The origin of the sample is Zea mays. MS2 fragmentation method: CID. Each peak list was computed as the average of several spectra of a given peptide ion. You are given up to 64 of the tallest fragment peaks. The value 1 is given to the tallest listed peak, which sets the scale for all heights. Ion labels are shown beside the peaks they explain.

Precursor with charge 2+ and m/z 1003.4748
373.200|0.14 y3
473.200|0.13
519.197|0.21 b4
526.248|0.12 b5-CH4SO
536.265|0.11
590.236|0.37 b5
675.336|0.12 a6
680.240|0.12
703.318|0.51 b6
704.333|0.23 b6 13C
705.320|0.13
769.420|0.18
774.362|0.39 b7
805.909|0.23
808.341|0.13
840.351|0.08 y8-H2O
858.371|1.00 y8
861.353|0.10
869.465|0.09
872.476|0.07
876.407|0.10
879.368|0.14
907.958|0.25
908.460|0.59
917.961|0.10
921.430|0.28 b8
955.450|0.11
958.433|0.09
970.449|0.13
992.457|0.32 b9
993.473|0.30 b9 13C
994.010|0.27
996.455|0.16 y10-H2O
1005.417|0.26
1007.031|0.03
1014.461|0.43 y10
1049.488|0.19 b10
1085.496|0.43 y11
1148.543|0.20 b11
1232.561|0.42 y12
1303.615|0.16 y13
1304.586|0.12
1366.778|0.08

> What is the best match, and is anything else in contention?
M(ox)IEEALAFAGVPASDDPEK (prob. 0.99)